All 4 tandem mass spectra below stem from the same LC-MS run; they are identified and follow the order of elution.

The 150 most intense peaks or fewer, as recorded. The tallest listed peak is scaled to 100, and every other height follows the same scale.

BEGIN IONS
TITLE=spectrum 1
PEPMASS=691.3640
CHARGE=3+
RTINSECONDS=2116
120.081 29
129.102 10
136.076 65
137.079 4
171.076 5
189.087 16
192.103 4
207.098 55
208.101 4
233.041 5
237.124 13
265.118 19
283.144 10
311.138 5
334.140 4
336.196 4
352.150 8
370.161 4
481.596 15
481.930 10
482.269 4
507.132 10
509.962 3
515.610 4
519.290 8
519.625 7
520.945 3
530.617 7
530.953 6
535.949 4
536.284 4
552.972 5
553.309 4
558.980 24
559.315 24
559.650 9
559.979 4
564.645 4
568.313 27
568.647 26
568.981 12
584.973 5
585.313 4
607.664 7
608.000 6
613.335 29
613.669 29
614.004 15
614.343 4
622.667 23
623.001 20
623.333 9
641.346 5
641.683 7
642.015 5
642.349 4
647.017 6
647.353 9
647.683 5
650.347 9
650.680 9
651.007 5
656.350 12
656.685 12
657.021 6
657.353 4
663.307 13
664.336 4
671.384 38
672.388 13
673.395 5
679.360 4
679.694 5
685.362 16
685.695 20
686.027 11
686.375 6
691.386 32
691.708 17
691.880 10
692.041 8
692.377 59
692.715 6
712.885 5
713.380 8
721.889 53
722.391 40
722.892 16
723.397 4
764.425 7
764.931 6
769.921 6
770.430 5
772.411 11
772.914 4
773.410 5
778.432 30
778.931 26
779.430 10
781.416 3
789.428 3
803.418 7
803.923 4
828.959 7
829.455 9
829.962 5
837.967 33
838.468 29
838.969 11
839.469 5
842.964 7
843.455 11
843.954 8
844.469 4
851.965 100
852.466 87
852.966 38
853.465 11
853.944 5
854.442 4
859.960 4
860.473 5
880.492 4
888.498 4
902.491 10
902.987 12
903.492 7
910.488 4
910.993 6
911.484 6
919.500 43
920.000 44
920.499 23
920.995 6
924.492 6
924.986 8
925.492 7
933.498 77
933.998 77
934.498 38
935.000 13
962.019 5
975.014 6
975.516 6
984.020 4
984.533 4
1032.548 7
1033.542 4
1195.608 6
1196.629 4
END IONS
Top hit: RSKIADGSVKREDIFYTS, highly likely
Identified fragments: 207.098 is y2, 370.161 is y3, 671.384 is b6, 336.196 is b6(2+), 721.889 is b13(2+), 778.432 is b14(2+), 851.965 is b15(2+), 933.498 is b16(2+), 984.020 is b17(2+), 189.087 is y2-H2O, 352.150 is y3-H2O, 664.336 is y11-NH3(2+), 712.885 is b13-H2O(2+), 713.380 is b13-NH3(2+), 769.921 is b14-NH3(2+), 842.964 is b15-H2O(2+), 843.455 is b15-NH3(2+), 924.492 is b16-H2O(2+), 975.014 is b17-H2O(2+), 685.362 is prec-H2O(3+), 237.124 is YT-CO internal, 265.118 is YT internal, 283.144 is FY-CO internal, 311.138 is FY internal, 120.081 is immonium F, 136.076 is immonium Y, 137.079 is immonium Y isotope, 208.101 is y2 isotope, 672.388 is b6 isotope, 673.395 is b6 2nd isotope, 685.695 is prec-H2O(3+) isotope, 686.027 is prec-H2O(3+) 2nd isotope, 722.391 is b13(2+) isotope, 722.892 is b13(2+) 2nd isotope, 723.397 is b13(2+) 3rd isotope, 778.931 is b14(2+) isotope, 779.430 is b14(2+) 2nd isotope, 843.954 is b15-NH3(2+) isotope, 852.466 is b15(2+) isotope, 852.966 is b15(2+) 2nd isotope, 853.465 is b15(2+) 3rd isotope, 924.986 is b16-H2O(2+) isotope, 925.492 is b16-H2O(2+) 2nd isotope, 933.998 is b16(2+) isotope, 934.498 is b16(2+) 2nd isotope, 935.000 is b16(2+) 3rd isotope, 975.516 is b17-H2O(2+) isotope

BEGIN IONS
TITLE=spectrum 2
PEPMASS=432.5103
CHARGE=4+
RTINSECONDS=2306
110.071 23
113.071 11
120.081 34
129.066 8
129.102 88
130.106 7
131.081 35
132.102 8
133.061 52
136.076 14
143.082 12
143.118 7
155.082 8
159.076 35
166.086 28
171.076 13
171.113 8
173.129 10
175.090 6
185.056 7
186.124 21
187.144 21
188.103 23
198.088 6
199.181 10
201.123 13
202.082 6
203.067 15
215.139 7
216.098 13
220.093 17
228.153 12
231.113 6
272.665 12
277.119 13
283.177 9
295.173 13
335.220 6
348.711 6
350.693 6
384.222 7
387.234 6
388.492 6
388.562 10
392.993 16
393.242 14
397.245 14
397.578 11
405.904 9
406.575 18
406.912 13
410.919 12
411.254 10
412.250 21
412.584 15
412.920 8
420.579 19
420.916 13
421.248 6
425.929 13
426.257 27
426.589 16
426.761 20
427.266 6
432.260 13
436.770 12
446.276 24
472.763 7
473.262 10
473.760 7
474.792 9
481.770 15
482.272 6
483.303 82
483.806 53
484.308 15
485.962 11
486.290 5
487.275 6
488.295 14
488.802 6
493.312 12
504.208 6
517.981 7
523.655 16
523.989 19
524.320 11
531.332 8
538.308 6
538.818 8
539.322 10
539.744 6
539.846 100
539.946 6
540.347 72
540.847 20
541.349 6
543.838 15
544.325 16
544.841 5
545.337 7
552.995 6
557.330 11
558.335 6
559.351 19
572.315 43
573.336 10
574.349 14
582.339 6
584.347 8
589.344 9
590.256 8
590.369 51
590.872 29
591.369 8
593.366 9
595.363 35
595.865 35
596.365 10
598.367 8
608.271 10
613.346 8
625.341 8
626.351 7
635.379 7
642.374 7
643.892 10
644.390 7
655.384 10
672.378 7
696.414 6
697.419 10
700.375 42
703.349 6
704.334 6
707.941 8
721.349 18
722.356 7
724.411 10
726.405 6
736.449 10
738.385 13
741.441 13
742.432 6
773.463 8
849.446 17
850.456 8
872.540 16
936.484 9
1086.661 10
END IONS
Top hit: ASPGKTVTIVVRGSNKL, highly likely
Identified fragments: 132.102 is y1, 773.463 is y7, 387.234 is y7(2+), 872.540 is y8, 436.770 is y8(2+), 493.312 is y9(2+), 1086.661 is y10, 543.838 is y10(2+), 593.366 is y11(2+), 643.892 is y12(2+), 707.941 is y13(2+), 736.449 is y14(2+), 523.655 is y15(3+), 392.993 is y15(4+), 159.076 is b2, 635.379 is y12-NH3(2+), 131.081 is a2, 393.242 is y15(4+) isotope, 523.989 is y15(3+) isotope, 524.320 is y15(3+) 2nd isotope, 644.390 is y12(2+) isotope

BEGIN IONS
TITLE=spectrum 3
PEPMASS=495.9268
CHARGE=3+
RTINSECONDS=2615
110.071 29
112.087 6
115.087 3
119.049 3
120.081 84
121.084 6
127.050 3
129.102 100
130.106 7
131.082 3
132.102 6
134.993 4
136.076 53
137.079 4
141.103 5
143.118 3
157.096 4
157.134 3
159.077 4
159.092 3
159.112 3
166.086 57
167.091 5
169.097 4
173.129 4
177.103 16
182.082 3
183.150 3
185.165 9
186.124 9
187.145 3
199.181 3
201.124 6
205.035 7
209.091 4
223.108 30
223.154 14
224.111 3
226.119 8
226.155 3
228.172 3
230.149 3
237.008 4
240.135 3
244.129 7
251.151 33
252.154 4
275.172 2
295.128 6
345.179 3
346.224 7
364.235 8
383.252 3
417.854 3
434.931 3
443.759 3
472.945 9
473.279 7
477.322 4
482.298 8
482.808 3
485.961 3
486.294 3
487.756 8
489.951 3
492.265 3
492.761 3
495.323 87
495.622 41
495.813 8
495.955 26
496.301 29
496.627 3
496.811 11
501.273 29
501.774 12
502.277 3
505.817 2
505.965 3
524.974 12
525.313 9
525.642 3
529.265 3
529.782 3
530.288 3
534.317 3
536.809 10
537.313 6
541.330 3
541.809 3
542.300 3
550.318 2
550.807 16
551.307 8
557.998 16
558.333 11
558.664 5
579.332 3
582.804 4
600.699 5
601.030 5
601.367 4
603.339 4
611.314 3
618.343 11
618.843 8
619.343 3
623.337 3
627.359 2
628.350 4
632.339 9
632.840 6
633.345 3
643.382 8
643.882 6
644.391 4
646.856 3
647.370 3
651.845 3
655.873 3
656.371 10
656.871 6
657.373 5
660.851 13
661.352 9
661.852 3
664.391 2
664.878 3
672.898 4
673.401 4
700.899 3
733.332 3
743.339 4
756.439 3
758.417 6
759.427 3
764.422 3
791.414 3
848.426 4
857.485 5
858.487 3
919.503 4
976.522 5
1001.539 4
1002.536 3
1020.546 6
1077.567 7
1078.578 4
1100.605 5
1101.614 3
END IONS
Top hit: DKTKSGRIDVYGF, almost certain
Identified fragments: 166.086 is y1, 223.108 is y2, 244.129 is b2, 345.179 is b3, 443.759 is b8(2+), 1001.539 is b9, 501.273 is b9(2+), 1100.605 is b10, 550.807 is b10(2+), 632.339 is b11(2+), 660.851 is b12(2+), 226.119 is b2-H2O, 542.300 is b5-H2O, 492.265 is b9-H2O(2+), 492.761 is b9-NH3(2+), 623.337 is b11-H2O(2+), 651.845 is b12-H2O(2+), 112.087 is immonium R-NH3, 120.081 is immonium F, 136.076 is immonium Y, 121.084 is immonium F isotope, 137.079 is immonium Y isotope, 167.091 is y1 isotope, 224.111 is y2 isotope, 501.774 is b9(2+) isotope, 502.277 is b9(2+) 2nd isotope, 551.307 is b10(2+) isotope, 632.840 is b11(2+) isotope, 633.345 is b11(2+) 2nd isotope, 661.352 is b12(2+) isotope, 661.852 is b12(2+) 2nd isotope, 1002.536 is b9 isotope, 1101.614 is b10 isotope

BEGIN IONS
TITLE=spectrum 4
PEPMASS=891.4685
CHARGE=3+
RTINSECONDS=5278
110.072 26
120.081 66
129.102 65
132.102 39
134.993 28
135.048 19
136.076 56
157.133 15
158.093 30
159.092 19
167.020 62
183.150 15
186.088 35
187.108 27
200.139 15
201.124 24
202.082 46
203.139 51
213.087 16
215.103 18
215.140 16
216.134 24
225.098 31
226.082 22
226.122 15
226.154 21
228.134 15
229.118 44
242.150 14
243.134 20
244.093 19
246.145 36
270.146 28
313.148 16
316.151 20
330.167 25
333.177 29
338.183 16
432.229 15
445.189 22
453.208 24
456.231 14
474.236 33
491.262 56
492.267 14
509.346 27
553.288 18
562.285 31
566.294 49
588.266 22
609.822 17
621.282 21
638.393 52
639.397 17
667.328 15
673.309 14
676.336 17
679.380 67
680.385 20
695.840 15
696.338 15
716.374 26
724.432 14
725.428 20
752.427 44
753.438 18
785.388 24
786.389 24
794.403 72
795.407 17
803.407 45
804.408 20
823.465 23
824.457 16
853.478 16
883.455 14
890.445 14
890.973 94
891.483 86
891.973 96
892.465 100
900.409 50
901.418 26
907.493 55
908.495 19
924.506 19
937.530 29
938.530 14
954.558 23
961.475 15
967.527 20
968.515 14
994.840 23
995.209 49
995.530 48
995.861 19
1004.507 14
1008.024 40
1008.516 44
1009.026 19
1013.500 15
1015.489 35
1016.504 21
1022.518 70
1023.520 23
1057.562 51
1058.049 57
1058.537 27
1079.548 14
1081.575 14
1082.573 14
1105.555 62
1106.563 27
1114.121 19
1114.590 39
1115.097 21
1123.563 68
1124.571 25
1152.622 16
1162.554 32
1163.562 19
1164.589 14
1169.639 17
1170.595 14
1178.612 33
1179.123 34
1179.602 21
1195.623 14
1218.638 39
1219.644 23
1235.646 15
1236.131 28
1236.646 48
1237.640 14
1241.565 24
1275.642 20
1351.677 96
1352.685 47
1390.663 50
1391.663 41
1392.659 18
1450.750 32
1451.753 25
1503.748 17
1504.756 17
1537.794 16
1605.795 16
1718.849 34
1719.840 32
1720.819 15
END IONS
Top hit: SKFQPQSPDFLDITNPKAVLENAL, almost certain
Identified fragments: 132.102 is y1, 203.139 is y2, 954.558 is y9, 216.134 is b2, 491.262 is b4, 716.374 is b6, 803.407 is b7, 1015.489 is b9, 1162.554 is b10, 1275.642 is b11, 1390.663 is b12, 695.840 is b12(2+), 1503.748 is b13, 1718.849 is b15, 1008.024 is b18(2+), 1057.562 is b19(2+), 1178.612 is b21(2+), 1235.646 is b22(2+), 937.530 is y9-NH3, 1152.622 is y11-NH3, 474.236 is b4-NH3, 785.388 is b7-H2O, 330.167 is DIT internal, 509.346 is PKAVL internal, 588.266 is PDFLD internal, 120.081 is immonium F, 492.267 is b4 isotope, 696.338 is b12(2+) isotope, 786.389 is b7-H2O isotope, 804.408 is b7 isotope, 938.530 is y9-NH3 isotope, 1163.562 is b10 isotope, 1179.123 is b21(2+) isotope, 1391.663 is b12 isotope, 1392.659 is b12 2nd isotope, 1504.756 is b13 isotope, 1719.840 is b15 isotope
Probably co-isolated: SHIDLIDLDTIDVSNL (2+, m/z 891.96): 225.098 is b2, 246.145 is y2, 333.177 is y3, 338.183 is b3, 453.208 is b4, 566.294 is b5, 679.380 is b6, 794.403 is b7, 907.493 is b8, 1022.518 is b9, 1123.563 is b10, 1236.646 is b11, 1351.677 is b12, 1450.750 is b13

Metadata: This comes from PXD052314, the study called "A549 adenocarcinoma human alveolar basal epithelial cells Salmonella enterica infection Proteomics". The study covers Escherichia coli and Homo sapiens. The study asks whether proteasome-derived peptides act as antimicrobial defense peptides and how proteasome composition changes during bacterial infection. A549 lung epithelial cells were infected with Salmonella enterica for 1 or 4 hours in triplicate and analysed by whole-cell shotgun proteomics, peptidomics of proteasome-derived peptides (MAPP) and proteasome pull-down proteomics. Conditions of this sample: strain: A549; material: cells. The samples were not digested with a protease. These are HCD spectra acquired on Orbitrap Exploris 480.